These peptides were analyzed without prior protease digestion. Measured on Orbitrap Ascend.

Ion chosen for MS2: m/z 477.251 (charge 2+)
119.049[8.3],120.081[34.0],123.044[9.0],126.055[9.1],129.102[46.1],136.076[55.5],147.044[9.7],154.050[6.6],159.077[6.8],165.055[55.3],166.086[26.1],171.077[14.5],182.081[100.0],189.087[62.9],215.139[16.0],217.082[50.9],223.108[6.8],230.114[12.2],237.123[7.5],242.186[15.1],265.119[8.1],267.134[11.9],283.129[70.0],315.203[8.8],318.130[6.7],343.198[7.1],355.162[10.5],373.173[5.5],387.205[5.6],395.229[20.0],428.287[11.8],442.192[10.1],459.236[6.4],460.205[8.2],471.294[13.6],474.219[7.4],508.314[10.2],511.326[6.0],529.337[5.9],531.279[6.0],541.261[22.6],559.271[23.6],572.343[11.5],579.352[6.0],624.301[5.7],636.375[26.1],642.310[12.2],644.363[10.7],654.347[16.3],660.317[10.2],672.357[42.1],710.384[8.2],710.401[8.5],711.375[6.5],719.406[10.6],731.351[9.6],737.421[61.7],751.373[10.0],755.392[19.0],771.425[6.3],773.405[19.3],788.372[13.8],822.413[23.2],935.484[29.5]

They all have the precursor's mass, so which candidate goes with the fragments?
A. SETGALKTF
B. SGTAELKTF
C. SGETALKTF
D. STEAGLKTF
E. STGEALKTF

Option A.

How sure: secure, 99%
Peak labels: 166.086 is y1 +F, 267.134 is y2 +T, 395.229 is y3 +K, 508.314 is y4 +L, 579.352 is y5 +A, 636.375 is y6 +G, 737.421 is y7 +T, 217.082 is b2 +SE, 318.130 is b3 +T, 559.271 is b6 +GAL, 719.406 is y7-H2O, 541.261 is b6-H2O, 189.087 is a2, 531.279 is a6, 230.114 is internal-TGA, 343.198 is internal-TGAL, 120.081 is F immonium
Likely also present: DEKSVITY [z=2] - 182.081 is y1, 283.129 is y2, 373.173 is b3, 460.205 is b4, 672.357 is b6, 773.405 is b7